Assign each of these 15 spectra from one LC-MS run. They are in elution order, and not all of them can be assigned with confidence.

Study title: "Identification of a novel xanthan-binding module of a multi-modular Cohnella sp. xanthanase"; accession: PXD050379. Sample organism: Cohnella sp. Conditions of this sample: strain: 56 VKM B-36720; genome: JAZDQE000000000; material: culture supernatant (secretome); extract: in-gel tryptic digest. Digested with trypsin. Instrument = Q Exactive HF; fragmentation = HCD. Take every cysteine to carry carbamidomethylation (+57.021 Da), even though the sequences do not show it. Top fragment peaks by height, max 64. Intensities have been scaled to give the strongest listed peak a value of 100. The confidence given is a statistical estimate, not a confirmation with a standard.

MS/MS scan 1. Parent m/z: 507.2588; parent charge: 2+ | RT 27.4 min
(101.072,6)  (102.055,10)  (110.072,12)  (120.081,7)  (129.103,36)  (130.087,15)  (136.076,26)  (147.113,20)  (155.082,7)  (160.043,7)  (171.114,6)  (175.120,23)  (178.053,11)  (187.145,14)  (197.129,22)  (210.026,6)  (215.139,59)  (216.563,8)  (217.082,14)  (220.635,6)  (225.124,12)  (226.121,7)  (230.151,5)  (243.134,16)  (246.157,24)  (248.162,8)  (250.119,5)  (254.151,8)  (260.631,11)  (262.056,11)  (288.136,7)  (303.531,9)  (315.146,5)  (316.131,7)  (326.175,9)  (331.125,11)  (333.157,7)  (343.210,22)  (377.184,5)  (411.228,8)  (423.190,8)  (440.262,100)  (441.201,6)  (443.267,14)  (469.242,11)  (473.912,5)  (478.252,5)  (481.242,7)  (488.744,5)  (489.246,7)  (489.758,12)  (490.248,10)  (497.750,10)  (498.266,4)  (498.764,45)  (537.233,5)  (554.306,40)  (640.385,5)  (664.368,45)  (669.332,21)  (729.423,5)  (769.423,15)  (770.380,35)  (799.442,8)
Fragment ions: a1+ = 102.06, y1+ = 175.12, a2+ = 215.14, int TD = 217.08, y4++ = 220.64, b2-H2O+ = 225.12, b2+ = 243.13, y2+ = 246.16, b3-H2O+ = 326.18, int TDN = 331.13, y3+ = 343.21, y7-NH3++ = 377.18, y4+ = 440.26, b4-H2O+ = 441.20, precursor-H2O++ = 497.75, y5+ = 554.31, y6+ = 669.33, y7+ = 770.38
Peptide call: ELTDNPPAR via the M+1 peak (0.99)
Theoretical neutral mass: 1011.4985 Da
Matched intensity: 45%
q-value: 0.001

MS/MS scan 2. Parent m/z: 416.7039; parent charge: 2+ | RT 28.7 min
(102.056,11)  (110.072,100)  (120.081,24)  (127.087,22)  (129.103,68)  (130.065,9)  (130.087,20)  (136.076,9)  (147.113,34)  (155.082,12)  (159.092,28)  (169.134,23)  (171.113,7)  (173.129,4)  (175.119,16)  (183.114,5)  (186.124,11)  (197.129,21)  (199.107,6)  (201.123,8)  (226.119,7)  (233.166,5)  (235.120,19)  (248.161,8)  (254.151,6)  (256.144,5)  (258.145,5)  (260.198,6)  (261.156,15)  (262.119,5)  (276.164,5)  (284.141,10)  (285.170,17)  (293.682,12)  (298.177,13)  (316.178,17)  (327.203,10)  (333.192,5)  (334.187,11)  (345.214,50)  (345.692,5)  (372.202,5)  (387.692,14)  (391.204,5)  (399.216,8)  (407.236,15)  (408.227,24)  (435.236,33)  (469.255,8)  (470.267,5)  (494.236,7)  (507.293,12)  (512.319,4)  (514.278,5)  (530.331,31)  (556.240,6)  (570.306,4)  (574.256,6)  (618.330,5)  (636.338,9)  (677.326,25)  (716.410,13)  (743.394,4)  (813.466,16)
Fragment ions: imm(E) = 102.06, a2+ = 127.09, y1-H2O+ = 129.10, y1-NH3+ = 130.09, y1+ = 147.11, b2+ = 155.08, imm(W) = 159.09, y2+ = 333.19, y7++ = 387.69, y6+ = 677.33
Peptide call: GPGGETWK via the M+1 peak (0.65)

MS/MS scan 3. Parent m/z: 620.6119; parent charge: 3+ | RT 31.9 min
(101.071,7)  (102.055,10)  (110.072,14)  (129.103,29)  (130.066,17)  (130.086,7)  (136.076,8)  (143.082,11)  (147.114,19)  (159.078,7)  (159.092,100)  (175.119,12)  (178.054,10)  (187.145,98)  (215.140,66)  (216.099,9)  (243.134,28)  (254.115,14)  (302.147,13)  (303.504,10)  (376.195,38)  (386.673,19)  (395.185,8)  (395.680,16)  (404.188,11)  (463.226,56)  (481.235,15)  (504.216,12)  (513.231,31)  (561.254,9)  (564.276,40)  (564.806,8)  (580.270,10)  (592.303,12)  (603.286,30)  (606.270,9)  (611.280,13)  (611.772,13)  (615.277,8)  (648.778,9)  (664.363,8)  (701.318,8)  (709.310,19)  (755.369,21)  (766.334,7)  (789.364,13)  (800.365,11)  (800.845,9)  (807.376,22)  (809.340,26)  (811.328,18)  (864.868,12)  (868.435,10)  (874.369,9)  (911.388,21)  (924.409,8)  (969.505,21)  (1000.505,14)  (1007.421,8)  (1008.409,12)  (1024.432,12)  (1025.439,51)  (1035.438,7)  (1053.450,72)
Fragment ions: none
Peptide call: unidentified

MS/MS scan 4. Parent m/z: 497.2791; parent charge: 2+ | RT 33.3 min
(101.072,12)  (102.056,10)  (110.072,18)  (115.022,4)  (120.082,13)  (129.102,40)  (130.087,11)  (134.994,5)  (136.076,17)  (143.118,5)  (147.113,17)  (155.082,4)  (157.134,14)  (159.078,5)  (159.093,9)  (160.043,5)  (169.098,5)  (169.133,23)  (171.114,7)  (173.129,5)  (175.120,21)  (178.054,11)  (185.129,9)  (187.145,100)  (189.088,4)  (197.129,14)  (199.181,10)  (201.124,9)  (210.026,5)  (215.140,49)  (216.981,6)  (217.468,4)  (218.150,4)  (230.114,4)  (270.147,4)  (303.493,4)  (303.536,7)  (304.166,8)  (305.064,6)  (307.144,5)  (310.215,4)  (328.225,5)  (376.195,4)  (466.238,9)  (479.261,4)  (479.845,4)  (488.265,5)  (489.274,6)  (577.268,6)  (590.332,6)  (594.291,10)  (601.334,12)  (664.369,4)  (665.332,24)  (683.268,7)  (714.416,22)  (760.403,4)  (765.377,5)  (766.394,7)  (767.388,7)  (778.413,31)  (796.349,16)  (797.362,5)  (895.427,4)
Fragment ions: imm(Q) = 101.07, y1-H2O+ = 129.10, y1-NH3+ = 130.09, y1+ = 147.11, int LA-CO = 157.13, int LA = 185.13, a2+ = 187.15, b2-H2O+ = 197.13, y2-NH3+ = 201.12, b2+ = 215.14, y2+ = 218.15, int QT = 230.11, b3-H2O+ = 310.22, b3+ = 328.23, y4+ = 466.24, precursor-NH3++ = 488.27, y5-NH3+ = 577.27, y5+ = 594.29, y6-CH4SO+ = 601.33, y6+ = 665.33, y7-CH4SO+ = 714.42, y7-H2O+ = 760.40, y7+ = 778.41
Peptide call: TLLAQTM(ox)AK via the M+1 peak (0.99)
Theoretical neutral mass: 991.5372 Da
Matched intensity: 58%
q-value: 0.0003

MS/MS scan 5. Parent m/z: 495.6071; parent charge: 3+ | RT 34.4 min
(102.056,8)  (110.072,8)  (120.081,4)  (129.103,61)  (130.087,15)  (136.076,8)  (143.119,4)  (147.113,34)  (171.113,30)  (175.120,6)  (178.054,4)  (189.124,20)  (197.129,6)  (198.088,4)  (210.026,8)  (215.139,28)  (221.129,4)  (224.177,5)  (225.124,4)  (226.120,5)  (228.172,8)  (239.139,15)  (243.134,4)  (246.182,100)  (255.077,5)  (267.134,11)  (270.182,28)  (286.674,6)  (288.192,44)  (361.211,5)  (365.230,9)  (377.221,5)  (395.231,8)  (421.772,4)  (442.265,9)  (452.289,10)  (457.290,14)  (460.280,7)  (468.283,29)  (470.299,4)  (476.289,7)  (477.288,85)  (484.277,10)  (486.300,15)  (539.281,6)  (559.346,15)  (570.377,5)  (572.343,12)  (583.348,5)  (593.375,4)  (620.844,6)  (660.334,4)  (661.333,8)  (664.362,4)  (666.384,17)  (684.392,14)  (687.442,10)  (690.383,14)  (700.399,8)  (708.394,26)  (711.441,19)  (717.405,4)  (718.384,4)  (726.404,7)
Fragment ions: imm(E) = 102.06, imm(H) = 110.07, imm(Y) = 136.08, y1+ = 175.12, b2-H2O+ = 226.12, y7-NH3++ = 377.22, y4+ = 457.29, y5+ = 570.38, y11++ = 620.84
Peptide call: DKHGYLEALGKPR via the M+1 peak (0.70)

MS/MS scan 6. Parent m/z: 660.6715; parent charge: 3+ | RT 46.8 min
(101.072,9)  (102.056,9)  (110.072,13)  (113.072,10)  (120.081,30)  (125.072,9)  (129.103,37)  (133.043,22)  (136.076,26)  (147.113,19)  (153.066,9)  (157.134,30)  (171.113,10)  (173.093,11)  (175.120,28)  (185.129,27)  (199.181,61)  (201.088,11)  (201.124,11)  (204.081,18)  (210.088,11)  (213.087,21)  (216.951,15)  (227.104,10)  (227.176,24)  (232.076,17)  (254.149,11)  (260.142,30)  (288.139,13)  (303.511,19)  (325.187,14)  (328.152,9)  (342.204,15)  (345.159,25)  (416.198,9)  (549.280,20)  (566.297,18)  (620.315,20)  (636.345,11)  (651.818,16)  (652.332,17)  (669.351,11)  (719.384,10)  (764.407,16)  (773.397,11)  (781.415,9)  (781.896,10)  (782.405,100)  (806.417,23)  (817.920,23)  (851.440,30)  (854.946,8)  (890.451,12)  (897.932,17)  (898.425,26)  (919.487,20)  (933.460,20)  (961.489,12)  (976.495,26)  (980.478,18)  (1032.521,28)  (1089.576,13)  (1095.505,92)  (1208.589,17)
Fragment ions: imm(Q) = 101.07, imm(E) = 102.06, imm(F) = 120.08, y1-H2O+ = 129.10, imm(C(cam)) = 133.04, y1+ = 147.11, a2+ = 157.13, b2+ = 185.13, int PET = 328.15, b3+ = 345.16, b4+ = 416.20, y12++ = 669.35, y14-H2O++ = 773.40, y14++ = 782.41, y15++ = 817.92, y16++ = 897.93, y8+ = 919.49, y17++ = 933.46, y9+ = 976.50, y10+ = 1089.58
Peptide call: IACAPETFLGGGIQTCRK via the M+1 peak (0.99)
Theoretical neutral mass: 1977.9765 Da
Matched intensity: 36%
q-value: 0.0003

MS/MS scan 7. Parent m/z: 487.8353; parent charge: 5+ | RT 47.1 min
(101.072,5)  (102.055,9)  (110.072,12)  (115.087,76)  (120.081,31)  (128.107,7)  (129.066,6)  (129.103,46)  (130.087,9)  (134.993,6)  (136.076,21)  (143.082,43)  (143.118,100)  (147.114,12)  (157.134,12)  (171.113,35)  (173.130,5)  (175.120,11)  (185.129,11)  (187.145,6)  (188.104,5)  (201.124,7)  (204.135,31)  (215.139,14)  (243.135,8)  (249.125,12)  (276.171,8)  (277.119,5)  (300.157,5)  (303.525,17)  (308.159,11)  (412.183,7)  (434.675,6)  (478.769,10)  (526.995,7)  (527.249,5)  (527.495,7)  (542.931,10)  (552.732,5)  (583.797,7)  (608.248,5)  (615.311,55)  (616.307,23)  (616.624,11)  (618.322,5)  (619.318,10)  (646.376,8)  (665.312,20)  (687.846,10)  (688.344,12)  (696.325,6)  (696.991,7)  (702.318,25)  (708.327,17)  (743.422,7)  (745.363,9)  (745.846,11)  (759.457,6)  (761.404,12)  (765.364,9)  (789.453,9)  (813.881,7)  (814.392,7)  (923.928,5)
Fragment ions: imm(Q) = 101.07, imm(E) = 102.06, imm(H) = 110.07, a2+ = 115.09, imm(F) = 120.08, int AG = 129.07, y1-H2O+ = 129.10, y1-NH3+ = 130.09, imm(Y) = 136.08, b2+ = 143.08, int GL-CO = 143.12, y1+ = 147.11, int GL = 171.11, y2+ = 204.14, int LE-CO = 215.14, int LE = 243.14, int EF-CO = 249.13, int FK = 276.17, int EF = 277.12, int GLE = 300.16, y6++ = 308.16, int PAQD = 412.18, y14+++ = 542.93, y10++ = 583.80, y6+ = 615.31, y11++ = 619.32, y17+++ = 665.31, y12++ = 687.85, y12++ isotope = 688.34, y18+++ = 708.33, y13++ = 745.36, y14++ = 813.88, y16++ = 923.93
Peptide call: AAGLEFGYHN(deam)HAFEFKPAQDGK (0.95)
Theoretical neutral mass: 2434.1342 Da
Matched intensity: 71%
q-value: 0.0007

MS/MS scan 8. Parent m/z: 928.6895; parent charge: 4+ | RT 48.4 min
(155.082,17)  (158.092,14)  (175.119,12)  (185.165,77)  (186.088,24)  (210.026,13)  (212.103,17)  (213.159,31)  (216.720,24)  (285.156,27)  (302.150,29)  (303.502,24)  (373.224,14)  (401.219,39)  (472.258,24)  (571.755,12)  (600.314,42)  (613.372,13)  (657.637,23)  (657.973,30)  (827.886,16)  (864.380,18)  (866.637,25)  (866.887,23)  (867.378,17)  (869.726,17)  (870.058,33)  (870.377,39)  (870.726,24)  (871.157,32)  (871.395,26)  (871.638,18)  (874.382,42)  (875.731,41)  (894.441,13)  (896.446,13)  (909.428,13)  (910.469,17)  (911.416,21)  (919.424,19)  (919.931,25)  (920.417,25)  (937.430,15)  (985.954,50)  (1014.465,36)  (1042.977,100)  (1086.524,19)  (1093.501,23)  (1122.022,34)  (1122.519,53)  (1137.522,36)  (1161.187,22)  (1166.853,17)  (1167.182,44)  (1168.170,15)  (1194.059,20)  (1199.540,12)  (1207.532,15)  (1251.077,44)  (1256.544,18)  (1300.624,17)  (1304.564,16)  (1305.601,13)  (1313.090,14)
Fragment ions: y1-NH3+ = 158.09, y1+ = 175.12, a2+ = 185.17, int GGP = 212.10, b2+ = 213.16, y4++ = 285.16, int PGF = 302.15, int PGFV = 401.22, int PGFVA = 472.26, int PGFVAQ = 600.31, b6+ = 613.37, y16+++ = 657.64, y16+++ isotope = 657.97, y24+++ = 875.73, y7+ = 894.44, y15++ = 937.43, y16++ = 985.95, y17++ = 1014.47, y18++ = 1042.98, b11+ = 1086.52, y19++ = 1093.50, y20++ = 1122.02, y20++ isotope = 1122.52, y33+++ = 1166.85, y33+++ isotope = 1167.18, y22++ = 1207.53, y24-NH3++ = 1304.56, y24++ = 1313.09
Peptide call: VIPGFVAQGGCPNGNGTGGPGYEIDCEINPNKHER via the M+1 peak (0.85)
Theoretical neutral mass: 3709.7002 Da
Matched intensity: 53%
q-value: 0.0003

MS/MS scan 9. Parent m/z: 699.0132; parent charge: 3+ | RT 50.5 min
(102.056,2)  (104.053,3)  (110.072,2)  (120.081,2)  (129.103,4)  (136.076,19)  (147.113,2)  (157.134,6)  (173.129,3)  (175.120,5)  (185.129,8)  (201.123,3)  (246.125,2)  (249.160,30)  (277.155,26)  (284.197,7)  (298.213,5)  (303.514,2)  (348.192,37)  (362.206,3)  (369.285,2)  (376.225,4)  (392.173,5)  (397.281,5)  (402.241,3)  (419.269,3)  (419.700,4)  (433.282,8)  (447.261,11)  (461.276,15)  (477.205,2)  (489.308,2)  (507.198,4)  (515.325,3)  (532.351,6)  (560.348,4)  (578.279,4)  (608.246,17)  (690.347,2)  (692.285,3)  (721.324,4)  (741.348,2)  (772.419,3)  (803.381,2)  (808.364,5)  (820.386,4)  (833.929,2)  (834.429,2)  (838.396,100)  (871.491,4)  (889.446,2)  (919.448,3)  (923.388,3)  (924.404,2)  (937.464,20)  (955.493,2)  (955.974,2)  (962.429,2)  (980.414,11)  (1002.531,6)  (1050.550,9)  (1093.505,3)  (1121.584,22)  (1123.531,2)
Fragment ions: none
Peptide call: no confident match

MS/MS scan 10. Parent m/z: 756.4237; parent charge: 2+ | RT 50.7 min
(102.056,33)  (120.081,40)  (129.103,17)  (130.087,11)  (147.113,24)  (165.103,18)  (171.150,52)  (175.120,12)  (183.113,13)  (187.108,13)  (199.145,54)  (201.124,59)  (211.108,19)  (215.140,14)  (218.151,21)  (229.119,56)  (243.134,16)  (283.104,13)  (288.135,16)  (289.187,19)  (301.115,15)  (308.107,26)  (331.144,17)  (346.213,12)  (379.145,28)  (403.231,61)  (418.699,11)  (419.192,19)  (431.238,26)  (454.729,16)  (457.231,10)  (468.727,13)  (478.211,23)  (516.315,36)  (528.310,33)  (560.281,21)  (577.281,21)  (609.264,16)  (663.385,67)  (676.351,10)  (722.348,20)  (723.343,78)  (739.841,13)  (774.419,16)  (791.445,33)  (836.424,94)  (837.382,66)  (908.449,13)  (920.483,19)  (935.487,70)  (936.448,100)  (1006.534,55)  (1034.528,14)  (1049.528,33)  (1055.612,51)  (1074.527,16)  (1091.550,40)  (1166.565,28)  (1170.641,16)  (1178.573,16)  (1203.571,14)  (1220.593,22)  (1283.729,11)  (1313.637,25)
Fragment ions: a1+ = 102.06, y1-H2O+ = 129.10, y1-NH3+ = 130.09, y1+ = 147.11, a2+ = 201.12, b2-H2O+ = 211.11, b2+ = 229.12, b4+ = 457.23, y9++ = 528.31, y9+ = 1055.61, y10+ = 1170.64, y11+ = 1283.73
Peptide call: (fo)-TVLDPELVDINKK (0.30)

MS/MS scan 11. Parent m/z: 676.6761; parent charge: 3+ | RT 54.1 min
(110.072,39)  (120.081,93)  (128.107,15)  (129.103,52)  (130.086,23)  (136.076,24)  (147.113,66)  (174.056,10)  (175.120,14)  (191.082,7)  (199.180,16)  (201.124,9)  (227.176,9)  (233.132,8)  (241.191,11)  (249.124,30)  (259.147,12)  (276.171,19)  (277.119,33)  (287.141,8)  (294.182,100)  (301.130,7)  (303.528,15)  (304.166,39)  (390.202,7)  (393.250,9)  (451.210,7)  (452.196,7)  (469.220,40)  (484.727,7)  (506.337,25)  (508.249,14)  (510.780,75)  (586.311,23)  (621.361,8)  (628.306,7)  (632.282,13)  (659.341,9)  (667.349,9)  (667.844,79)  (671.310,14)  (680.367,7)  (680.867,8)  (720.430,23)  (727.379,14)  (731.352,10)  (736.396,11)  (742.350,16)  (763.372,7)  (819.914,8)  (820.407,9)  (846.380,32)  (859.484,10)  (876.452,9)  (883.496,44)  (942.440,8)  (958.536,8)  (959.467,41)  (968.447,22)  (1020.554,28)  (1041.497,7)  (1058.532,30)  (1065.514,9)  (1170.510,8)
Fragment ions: imm(F) = 120.08, imm(Y) = 136.08, y1+ = 175.12, a2+ = 249.12, b2+ = 277.12, y2+ = 304.17, b3+ = 390.20, y8++ = 484.73, y4+ = 508.25, y5+ = 671.31, y6+ = 742.35, y13++ = 763.37, y14++ = 819.91, y15++ = 876.45, y8+ = 968.45, y10+ = 1170.51
Peptide call: FQ(deam)IINKLSDPEAYGFER (0.90)
Theoretical neutral mass: 2027.0000 Da
Matched intensity: 25%

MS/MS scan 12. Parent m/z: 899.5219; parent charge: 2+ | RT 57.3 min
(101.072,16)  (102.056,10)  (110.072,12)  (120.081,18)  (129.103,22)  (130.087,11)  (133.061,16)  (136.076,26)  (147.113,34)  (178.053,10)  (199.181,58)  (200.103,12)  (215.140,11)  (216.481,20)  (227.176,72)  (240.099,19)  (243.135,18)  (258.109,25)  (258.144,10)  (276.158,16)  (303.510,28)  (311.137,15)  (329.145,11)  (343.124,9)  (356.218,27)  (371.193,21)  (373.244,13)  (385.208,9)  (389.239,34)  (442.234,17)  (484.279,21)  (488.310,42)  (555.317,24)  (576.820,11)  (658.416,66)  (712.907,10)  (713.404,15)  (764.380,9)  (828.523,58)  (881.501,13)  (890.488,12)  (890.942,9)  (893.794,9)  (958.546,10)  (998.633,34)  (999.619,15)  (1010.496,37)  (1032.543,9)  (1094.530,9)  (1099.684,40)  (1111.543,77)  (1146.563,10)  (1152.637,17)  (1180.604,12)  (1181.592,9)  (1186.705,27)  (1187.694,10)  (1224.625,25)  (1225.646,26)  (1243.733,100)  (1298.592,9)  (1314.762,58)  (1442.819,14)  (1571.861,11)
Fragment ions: none
Peptide call: unassigned

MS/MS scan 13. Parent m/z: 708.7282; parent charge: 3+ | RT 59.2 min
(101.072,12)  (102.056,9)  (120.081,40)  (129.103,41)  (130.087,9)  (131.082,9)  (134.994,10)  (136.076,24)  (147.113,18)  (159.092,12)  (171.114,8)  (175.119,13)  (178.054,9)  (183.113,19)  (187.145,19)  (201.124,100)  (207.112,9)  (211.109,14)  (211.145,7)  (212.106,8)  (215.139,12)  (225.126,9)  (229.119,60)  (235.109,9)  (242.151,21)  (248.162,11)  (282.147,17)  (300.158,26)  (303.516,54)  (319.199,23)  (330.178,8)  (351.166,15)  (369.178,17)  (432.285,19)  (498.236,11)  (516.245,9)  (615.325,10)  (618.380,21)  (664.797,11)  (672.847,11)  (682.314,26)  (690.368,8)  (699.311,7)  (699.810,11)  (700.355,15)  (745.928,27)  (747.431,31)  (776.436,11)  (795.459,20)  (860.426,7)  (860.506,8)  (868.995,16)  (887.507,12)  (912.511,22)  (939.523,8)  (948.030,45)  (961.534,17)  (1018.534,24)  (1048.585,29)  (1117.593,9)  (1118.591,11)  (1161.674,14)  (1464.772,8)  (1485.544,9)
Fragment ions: a1+ = 102.06, imm(F) = 120.08, y1-H2O+ = 129.10, y1-NH3+ = 130.09, y1+ = 147.11, int VA = 171.11, int TI-CO = 187.15, a2+ = 201.12, int SF-CO = 207.11, b2-H2O+ = 211.11, int TI = 215.14, b2+ = 229.12, int SF = 235.11, y2+ = 248.16, b3-H2O+ = 282.15, b3+ = 300.16, y3+ = 319.20, int SNK = 330.18, b4-H2O+ = 369.18, y4+ = 432.29, b5-H2O+ = 516.25, y6+ = 618.38, y14++ = 745.93, y7+ = 747.43, y15++ = 795.46, y8+ = 860.51, y16++ = 869.00, y17++ = 912.51, y18-NH3++ = 939.52, y18++ = 948.03, y10+ = 1048.59, y11+ = 1161.67
Peptide call: EVASFVSNKLSTIESVIATK via the M+1 peak (0.99)
Theoretical neutral mass: 2122.1522 Da
Matched intensity: 62%
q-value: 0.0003

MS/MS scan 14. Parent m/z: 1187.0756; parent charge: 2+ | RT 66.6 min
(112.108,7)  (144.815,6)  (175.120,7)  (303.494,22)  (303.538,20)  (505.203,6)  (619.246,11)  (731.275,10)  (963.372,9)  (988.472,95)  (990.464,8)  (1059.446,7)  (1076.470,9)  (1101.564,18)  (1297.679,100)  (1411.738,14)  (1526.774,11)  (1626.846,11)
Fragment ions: y1+ = 175.12, b5+ = 505.20, b6+ = 619.25, b9+ = 963.37, y8+ = 988.47, b10-NH3+ = 1059.45, b10+ = 1076.47, y9+ = 1101.56, y11+ = 1297.68, y14+ = 1626.85
Peptide call: AGGTW(diox)NQTDLPVLPGFYMAFR (0.35)

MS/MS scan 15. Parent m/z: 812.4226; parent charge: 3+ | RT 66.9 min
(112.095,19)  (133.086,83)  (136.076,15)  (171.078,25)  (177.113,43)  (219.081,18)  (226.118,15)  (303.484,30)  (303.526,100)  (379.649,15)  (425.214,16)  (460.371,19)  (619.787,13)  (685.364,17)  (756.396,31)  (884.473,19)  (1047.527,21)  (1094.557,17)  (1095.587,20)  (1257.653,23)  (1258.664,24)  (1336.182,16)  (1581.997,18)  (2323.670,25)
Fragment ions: imm(Y) = 136.08, a2+ = 219.08, y3+ = 425.21, y5+ = 685.36, y6+ = 756.40, y7+ = 884.47, y8+ = 1047.53, y10+ = 1257.65, y10+ isotope = 1258.66
Peptide call: DMPQLVWHGLPLYQAFLYSR via the M+1 peak (0.90)
Theoretical neutral mass: 2433.2304 Da
Matched intensity: 29%
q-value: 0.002